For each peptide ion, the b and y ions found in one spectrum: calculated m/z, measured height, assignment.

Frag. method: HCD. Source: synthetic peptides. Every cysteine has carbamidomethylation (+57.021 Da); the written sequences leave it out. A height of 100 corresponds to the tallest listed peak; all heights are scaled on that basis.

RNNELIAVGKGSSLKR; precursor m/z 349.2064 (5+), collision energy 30
175.119 50 y1
257.622 2 b4++
271.151 23 b2
278.171 2 y8+++
303.214 7 y2
311.194 8 y9+++
324.195 8 y6++
334.873 22 y10+++
372.568 8 y11+++
385.194 56 b3
388.243 16 y7++
416.298 4 y3
416.754 90 y8++
466.288 65 y9++
501.806 100 y10++
503.330 8 y4
514.237 28 b4
558.348 8 y11++
590.362 10 y5
627.321 3 b5
647.383 71 y6
775.478 5 y7
832.500 26 y8

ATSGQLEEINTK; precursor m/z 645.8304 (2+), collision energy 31
147.113 16 y1
173.092 32 b2
248.160 11 y2
317.146 4 b4
362.203 37 y3
445.204 15 b5
475.287 18 y4
487.761 9 y8++
516.272 9 y9++
558.288 13 b6
559.788 27 y10++
604.330 38 y5
610.312 25 y11++
687.331 5 b7
733.373 89 y6
816.373 5 b8
846.457 100 y7
974.515 16 y8
1031.537 43 y9
1118.569 69 y10

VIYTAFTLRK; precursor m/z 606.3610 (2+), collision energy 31
147.113 2 y1
213.160 39 b2
303.214 2 y2
368.229 4 y6++
376.223 5 b3
416.298 2 y3
418.753 8 y7++
477.271 3 b4
500.285 35 y8++
517.346 11 y4
548.308 2 b5
556.827 10 y9++
664.414 27 y5
735.451 32 y6
836.499 47 y7
999.562 100 y8
1065.609 1 b9
1112.646 4 y9

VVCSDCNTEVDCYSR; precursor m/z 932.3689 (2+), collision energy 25
175.119 5 y1
199.144 13 b2
262.151 11 y2
359.175 22 b3
425.214 6 y3
446.207 2 b4
561.234 6 b5
585.245 15 y4
652.256 2 y10++
700.272 43 y5
721.264 2 b6
799.340 25 y6
833.301 100 y13++
835.307 4 b7
882.835 12 y14++
928.383 23 y7
936.355 4 b8
1029.431 17 y8
1065.398 7 b9
1143.474 17 y9
1164.466 7 b10
1279.493 4 b11
1303.504 19 y10
1418.531 15 y11
1505.563 28 y12
1665.594 13 y13

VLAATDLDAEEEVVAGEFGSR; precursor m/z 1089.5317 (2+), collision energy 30
175.119 15 y1
213.160 53 b2
284.197 72 b3
319.172 19 y3
355.234 19 b4
456.282 9 b5
466.241 43 y4
571.309 31 b6
595.283 10 y5
652.305 76 y6
684.393 10 b7
723.342 100 y7
799.420 51 b8
822.410 75 y8
921.479 44 y9
1050.521 35 y10
1179.564 45 y11
1308.607 50 y12
1379.644 48 y13
1494.671 57 y14
1607.755 23 y15
1722.782 14 y16
1823.829 16 y17

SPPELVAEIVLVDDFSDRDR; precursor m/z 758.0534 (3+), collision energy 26
175.119 2 y1
185.092 21 b2
223.627 1 y3++
282.145 1 b3
398.191 1 y6++
411.187 3 b4
446.247 1 y3
455.704 1 y7++
524.271 4 b5
619.294 1 y10++
623.340 4 b6
668.828 1 y11++
694.377 1 b7
725.370 2 y12++
789.892 4 y13++
795.374 2 y6
825.410 14 y14++
874.944 15 y15++
910.401 2 y7
931.486 11 y16++
936.504 1 b9
996.008 9 y17++
1044.534 100 y18++